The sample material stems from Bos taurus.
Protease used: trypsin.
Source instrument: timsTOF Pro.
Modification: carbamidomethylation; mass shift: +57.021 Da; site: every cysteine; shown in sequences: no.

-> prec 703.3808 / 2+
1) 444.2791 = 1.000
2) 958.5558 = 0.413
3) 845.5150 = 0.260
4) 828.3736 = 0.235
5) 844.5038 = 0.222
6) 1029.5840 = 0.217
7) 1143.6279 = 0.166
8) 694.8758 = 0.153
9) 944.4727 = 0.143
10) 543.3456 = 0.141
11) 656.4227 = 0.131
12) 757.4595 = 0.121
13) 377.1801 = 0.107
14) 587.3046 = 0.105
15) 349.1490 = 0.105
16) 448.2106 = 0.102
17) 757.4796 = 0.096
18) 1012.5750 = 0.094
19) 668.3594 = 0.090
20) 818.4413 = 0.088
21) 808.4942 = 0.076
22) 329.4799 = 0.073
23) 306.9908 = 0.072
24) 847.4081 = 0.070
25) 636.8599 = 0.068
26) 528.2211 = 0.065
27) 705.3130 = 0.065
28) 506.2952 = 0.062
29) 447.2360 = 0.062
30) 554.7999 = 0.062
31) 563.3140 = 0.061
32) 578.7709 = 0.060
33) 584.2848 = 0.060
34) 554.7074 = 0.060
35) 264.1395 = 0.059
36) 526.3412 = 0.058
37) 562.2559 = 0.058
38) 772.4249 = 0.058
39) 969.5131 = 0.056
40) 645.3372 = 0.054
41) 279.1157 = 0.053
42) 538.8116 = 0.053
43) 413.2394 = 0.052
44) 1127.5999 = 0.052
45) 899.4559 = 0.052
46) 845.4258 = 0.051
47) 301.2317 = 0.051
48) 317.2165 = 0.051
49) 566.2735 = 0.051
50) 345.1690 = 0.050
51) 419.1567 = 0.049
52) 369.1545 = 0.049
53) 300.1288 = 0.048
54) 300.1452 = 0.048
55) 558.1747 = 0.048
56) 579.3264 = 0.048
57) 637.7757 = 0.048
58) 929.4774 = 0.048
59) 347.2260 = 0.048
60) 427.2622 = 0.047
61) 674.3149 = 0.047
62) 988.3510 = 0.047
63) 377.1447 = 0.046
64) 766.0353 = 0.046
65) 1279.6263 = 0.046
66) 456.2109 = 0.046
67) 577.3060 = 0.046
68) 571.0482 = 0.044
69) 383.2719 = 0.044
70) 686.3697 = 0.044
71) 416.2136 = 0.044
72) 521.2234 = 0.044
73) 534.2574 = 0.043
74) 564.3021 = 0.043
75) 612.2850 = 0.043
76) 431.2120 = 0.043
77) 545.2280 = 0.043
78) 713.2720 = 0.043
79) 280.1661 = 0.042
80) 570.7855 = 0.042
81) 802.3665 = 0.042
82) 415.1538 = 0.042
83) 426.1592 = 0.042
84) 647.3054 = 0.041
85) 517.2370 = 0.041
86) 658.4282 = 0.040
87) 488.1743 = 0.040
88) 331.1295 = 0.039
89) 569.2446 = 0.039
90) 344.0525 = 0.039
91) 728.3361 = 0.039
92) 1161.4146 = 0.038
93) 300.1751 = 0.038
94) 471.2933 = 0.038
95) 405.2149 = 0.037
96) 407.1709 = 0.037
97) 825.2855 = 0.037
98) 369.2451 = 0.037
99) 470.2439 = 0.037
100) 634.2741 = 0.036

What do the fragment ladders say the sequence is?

The precursor's neutral mass is 1404.747 Da, given m/z 703.3808 and charge 2+.

The y ladder begins at 19.018 (water plus a proton) and is read from the C-terminus:
y? 347.2260: +328.2082 = a gap of unknown composition
y? 444.2791: +97.0531 = P
y? 543.3456: +99.0665 = V
y? 656.4227: +113.0771 = L/I
y? 757.4796: +101.0569 = T
y? 844.5038: +87.0242 = S
y? 958.5558: +114.0520 = N
y? 1029.5840: +71.0282 = A
y? 1143.6279: +114.0439 = N
End of the y ladder to MH+: 262.13 = a gap that may be V + Y (this step gives no order)

The b ions, taken from the N-terminus, build up from a proton (1.007):
b? 377.1801: +376.1728 = a gap of unknown composition
b? 448.2106: +71.0305 = A
b? 562.2559: +114.0453 = N

That gives <gap 262.13>NANSTLVP<gap 328.2082>; these steps do not settle the rest. L is written for L/I.

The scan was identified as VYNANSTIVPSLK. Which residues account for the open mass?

Gap 262.13 -> VY (262.132)
Gap 328.2082 -> SLK (328.211)
Whole peptide: calculated 1404.761 Da, measured 1404.747.

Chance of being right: 99%
Explained peaks: 444.2791 y4, 958.5558 y9, 844.5038 y8, 1029.5840 y10, 1143.6279 y11, 694.8758 precursor-NH3++, 944.4727 b9-H2O, 543.3456 y5, 656.4227 y6, 377.1801 b3, 349.1490 int(YNA), 448.2106 b4, 757.4796 y7, 1012.5750 y10-NH3, 506.2952 y10-H2O++, 563.3140 y11-H2O++, 562.2559 b5, 645.3372 y12-NH3++, 300.1288 int(NAN), 347.2260 y3, 416.2136 int(NSTI), 545.2280 b5-NH3